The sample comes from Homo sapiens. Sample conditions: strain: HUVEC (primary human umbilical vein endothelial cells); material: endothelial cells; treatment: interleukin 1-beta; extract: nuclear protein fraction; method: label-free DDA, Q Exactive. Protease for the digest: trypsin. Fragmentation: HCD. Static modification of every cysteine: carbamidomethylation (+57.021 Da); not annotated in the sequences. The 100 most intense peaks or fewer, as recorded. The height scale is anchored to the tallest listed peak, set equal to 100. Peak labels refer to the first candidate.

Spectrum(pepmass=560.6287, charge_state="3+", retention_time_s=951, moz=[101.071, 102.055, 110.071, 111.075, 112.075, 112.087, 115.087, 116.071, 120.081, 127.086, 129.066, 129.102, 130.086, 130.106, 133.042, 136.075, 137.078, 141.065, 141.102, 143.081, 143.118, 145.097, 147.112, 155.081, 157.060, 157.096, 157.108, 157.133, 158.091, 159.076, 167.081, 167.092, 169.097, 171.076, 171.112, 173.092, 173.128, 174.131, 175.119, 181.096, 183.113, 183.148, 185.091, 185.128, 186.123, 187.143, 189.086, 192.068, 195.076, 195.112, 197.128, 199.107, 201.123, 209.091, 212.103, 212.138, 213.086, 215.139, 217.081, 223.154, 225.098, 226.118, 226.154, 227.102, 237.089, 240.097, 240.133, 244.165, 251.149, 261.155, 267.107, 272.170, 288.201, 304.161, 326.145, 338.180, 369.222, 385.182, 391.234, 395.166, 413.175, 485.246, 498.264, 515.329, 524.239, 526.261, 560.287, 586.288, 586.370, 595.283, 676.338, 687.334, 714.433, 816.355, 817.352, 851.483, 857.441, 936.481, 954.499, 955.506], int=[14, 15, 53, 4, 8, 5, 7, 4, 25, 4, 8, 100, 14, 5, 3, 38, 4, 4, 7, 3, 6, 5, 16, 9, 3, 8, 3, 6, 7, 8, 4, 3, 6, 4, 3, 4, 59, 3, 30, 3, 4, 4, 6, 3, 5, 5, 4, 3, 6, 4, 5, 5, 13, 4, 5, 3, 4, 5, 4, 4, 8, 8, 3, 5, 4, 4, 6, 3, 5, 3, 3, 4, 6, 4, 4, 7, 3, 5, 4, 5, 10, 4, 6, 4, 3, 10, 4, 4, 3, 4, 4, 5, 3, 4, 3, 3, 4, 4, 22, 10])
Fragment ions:
110.071 → Imm-H
111.075 → Imm-H isotope
129.102 → y1-H2O
130.086 → y1-NH3
130.106 → y1-H2O isotope
147.112 → y1
173.128 → a2
174.131 → a2 isotope
183.113 → b2-H2O
201.123 → b2
261.155 → y2
326.145 → TSH internal
338.180 → SHL internal
413.175 → STSH internal
485.246 → y4
586.288 → y5
595.283 → b6-H2O
687.334 → y6
857.441 → y8
936.481 → y9-H2O
954.499 → y9
955.506 → y9 isotope
Candidates:
  SLSTSHLPGLTTHSNK (99%)
Chemical formula: C71H118N22O25; Calculated mass: 1678.8638 Da; Precursor error: +0.3 ppm; Backbone bonds with an ion: 8 of 15; Organism: Homo sapiens; Order not shown by the fragments: S1-L2, S3-L7, G9-L10, H13-S14